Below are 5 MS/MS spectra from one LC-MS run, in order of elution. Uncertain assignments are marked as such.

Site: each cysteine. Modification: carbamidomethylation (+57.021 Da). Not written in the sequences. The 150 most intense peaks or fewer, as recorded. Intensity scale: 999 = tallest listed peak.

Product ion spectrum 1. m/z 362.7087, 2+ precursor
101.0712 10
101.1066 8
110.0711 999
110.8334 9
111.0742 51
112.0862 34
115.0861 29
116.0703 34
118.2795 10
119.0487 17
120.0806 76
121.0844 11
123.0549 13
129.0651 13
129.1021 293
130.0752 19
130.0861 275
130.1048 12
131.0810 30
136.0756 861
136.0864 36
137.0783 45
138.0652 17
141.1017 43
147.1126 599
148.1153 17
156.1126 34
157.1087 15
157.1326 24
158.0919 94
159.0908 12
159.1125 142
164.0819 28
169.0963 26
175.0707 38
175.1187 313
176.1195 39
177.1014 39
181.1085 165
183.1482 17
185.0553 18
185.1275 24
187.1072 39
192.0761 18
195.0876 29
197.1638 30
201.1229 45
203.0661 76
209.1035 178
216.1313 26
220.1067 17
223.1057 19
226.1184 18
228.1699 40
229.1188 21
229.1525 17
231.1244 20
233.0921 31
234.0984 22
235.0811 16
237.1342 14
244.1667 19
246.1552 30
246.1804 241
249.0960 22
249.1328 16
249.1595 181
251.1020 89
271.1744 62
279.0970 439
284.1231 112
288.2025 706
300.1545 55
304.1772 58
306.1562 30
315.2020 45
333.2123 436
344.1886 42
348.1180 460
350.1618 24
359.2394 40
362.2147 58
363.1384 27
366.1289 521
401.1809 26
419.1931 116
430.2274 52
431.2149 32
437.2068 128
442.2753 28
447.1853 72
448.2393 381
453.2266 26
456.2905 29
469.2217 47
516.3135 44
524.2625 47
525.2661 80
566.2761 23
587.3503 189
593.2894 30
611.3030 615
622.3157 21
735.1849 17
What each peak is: no ion series assigned
Best match: none found

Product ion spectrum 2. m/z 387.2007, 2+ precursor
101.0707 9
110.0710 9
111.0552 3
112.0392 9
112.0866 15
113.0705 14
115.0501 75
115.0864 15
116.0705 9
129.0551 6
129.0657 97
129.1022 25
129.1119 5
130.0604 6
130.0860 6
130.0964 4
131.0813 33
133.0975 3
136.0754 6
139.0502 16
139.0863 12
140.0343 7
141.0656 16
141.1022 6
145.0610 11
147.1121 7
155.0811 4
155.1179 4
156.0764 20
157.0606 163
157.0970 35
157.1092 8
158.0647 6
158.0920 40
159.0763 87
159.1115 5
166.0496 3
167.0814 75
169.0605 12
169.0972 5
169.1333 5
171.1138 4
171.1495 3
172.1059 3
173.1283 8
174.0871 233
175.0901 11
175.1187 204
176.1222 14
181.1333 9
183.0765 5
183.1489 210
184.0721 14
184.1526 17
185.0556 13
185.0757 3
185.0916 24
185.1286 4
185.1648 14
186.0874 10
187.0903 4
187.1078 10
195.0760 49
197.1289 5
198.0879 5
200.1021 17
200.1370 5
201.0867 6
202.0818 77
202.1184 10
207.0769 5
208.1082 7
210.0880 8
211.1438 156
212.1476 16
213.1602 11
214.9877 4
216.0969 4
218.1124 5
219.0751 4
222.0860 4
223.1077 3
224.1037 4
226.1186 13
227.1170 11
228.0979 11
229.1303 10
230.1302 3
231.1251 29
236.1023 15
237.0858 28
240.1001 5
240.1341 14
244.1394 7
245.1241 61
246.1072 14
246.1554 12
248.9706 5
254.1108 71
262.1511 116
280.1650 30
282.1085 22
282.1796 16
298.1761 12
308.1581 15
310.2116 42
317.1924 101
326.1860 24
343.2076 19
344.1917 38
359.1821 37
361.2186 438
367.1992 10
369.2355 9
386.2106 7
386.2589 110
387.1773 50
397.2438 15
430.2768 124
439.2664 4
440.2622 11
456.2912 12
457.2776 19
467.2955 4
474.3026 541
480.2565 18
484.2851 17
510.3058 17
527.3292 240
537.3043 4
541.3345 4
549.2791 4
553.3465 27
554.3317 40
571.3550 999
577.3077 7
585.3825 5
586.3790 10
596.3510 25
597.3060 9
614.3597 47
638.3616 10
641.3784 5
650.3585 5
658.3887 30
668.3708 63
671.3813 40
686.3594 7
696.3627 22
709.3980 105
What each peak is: no ion series assigned
Best match: unidentified

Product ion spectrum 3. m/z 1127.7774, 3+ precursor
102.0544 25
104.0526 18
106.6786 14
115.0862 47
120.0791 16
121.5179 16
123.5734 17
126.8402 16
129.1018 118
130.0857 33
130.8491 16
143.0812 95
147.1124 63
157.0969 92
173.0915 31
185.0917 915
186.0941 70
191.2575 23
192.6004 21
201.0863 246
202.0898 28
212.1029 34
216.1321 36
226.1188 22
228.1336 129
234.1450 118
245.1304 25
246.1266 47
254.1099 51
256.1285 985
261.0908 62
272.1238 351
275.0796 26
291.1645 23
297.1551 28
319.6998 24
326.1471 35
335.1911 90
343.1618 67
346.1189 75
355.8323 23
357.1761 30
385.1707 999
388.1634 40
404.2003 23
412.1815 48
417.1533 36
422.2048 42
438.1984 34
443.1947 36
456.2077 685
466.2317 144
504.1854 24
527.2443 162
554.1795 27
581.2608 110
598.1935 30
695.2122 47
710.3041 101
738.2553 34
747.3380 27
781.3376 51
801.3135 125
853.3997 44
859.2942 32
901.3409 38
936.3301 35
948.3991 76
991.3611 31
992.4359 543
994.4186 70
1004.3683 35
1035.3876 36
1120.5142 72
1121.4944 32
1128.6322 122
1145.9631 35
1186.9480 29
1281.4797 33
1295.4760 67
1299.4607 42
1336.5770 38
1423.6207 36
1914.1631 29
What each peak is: no ion series assigned
Best match: unidentified

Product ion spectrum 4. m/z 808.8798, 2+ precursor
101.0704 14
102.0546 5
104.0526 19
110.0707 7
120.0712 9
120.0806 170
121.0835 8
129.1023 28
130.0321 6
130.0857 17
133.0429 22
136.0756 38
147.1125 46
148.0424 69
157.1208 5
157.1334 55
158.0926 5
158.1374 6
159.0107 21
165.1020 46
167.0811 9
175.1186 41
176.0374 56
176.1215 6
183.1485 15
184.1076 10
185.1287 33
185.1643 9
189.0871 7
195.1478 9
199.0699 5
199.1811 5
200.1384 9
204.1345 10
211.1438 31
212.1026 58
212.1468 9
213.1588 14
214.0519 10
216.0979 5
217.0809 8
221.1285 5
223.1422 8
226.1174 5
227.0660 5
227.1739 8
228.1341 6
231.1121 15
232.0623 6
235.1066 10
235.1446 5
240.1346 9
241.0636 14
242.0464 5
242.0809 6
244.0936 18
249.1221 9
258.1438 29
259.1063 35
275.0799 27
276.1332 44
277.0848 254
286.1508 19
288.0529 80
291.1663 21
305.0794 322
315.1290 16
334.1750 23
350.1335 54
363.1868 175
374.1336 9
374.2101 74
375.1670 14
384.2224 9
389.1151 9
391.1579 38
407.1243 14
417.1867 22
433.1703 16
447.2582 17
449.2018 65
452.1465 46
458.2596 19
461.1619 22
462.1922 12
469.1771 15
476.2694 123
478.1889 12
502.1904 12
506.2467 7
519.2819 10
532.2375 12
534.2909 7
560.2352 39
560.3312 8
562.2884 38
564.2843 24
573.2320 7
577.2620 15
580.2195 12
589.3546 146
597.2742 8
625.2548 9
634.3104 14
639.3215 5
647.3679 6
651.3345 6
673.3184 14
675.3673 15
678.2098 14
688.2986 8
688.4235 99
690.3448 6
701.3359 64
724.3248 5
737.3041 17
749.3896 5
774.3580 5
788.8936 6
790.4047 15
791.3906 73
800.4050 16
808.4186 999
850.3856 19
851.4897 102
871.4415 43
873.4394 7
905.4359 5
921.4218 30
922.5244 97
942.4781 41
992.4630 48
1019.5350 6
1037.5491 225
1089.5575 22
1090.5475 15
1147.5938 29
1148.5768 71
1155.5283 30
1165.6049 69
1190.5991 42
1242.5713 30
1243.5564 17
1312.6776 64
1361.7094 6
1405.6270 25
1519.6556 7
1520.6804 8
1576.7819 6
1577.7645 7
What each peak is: no ion series assigned
Best match: none found
Several fragments fit a peptide of similar m/z: ALSGMCNIDTGLTFAAVHCLSGK (3+, m/z 808.39): 147.1125 y1; 185.1287 b2; 204.1345 y2; 291.1663 y3; 564.2843 y5; 701.3359 y6; 800.4050 y7; 871.4415 y8; 942.4781 y9; 1089.5575 y10; 1190.5991 y11; 1576.7819 y15

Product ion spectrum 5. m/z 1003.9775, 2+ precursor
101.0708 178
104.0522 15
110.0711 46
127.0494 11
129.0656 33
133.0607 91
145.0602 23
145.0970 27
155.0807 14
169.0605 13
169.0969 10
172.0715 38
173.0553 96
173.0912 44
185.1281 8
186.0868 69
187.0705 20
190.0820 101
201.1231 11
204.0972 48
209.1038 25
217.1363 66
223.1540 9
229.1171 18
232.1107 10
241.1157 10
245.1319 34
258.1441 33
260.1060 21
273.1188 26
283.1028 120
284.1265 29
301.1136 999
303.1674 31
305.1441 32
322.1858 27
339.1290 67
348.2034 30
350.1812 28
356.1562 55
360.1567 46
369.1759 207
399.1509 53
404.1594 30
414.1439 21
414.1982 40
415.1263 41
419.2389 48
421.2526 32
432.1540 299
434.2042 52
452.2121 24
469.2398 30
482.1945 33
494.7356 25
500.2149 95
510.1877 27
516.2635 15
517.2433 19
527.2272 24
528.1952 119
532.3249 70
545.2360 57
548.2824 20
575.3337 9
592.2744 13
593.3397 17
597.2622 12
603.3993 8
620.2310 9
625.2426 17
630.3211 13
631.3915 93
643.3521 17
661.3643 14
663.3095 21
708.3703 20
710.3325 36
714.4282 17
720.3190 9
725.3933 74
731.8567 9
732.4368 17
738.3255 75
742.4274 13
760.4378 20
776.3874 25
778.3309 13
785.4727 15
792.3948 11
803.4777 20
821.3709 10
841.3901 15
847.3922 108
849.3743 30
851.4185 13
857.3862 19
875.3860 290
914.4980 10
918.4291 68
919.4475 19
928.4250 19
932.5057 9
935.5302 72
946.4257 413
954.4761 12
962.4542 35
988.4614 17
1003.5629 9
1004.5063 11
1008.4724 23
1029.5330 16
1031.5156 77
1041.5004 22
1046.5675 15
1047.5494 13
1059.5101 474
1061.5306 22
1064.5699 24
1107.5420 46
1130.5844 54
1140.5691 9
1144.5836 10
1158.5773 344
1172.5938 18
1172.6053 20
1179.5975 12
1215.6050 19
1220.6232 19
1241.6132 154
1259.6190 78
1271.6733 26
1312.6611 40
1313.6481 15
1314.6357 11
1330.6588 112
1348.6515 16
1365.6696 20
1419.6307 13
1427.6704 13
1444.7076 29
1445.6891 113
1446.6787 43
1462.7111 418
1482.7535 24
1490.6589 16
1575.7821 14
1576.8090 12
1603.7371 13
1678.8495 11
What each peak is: no ion series assigned
Best match: unassigned

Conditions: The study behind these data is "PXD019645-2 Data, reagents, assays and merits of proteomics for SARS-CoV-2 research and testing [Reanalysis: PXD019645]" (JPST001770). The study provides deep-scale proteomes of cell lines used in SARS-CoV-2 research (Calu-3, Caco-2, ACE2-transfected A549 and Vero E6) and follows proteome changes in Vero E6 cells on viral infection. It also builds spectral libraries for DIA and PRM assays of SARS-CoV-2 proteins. Enzymatic digestion was performed using trypsin. The measurements were made on Orbitrap Fusion Lumos.